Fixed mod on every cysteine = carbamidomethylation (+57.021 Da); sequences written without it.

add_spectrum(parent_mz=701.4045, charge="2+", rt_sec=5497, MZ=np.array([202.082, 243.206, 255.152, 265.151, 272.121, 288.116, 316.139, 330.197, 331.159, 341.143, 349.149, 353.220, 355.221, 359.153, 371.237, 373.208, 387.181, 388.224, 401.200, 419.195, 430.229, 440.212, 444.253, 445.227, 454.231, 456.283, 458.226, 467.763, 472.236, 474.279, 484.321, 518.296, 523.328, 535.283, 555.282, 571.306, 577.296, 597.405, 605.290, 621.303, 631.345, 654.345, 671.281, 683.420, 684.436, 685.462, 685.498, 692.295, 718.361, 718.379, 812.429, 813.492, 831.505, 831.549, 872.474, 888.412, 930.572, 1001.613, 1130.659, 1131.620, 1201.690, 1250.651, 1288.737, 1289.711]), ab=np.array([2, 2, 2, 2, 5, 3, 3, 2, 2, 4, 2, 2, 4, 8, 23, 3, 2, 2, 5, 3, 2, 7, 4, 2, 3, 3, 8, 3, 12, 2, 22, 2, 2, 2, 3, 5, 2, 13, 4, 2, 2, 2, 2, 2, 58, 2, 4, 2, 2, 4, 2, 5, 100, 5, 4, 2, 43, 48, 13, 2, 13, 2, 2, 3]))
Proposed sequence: LSAEAVFSLLPVR
Conf.: confident
Also possible: none
Modifications: none
Calculated mass: 1400.8028 Da
Error: -5.9 ppm
Matched intensity: 76%
Backbone bonds with an ion: 9 of 12
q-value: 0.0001
Precursor neutral mass: 1400.794 Da
Stretches of unproven order: L1-S2, P11-R13
Matched peaks: 371.237: y3 +PVR, 484.321: y4 +L, 597.405: y5 +L, 684.436: y6 +S, 831.505: y7 +F, 930.572: y8 +V, 1001.613: y9 +A, 1130.659: y10 +E, 1201.690: y11 +A, 401.200: b4, 472.236: b5 +A, 571.306: b6 +V, 718.379: b7 +F, 813.492: y7-H2O, 454.231: b5-H2O, 373.208: a4, 272.121: int. AEA, 288.116: int. SAE, 359.153: int. SAEA

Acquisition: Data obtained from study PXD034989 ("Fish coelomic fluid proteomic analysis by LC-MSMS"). Cleaved with trypsin. The instrument was timsTOF Pro.